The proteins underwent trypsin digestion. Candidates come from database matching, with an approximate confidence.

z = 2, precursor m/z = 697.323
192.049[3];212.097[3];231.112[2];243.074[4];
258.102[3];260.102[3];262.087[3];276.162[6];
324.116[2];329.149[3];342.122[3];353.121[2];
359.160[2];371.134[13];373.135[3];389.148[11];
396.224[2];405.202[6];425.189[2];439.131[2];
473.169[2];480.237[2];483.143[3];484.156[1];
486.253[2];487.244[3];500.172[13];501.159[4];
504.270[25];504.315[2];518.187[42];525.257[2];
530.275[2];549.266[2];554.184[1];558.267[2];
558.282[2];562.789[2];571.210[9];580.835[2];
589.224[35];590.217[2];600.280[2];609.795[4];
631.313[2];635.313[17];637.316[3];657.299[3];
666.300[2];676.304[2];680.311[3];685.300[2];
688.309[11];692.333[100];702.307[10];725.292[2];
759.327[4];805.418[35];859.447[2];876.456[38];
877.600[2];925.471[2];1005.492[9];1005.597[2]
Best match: (+42.01)-M(+15.99)AQEALGMVETR [99%]
Formula: C56H96N16O21S2 | Calculated mass: 1392.6377 Da | Bonds covered: 8 of 11 | Order not shown by the fragments: M1-Q3, T11-R12
Ion assignments: 231.112 is internal-MV; 243.074 is b2-H2O; 276.162 is y2; 371.134 is b3-H2O; 389.148 is b3; 405.202 is y3; 487.244 is y4-NH3; 500.172 is b4-H2O; 501.159 is b4-NH3; 504.270 is y4; 518.187 is b4; 571.210 is b5-H2O; 589.224 is b5; 635.313 is y5; 688.309 is precursor-H2O²⁺; 692.333 is y6; 702.307 is b6; 759.327 is b7; 805.418 is y7; 876.456 is y8; 1005.492 is y9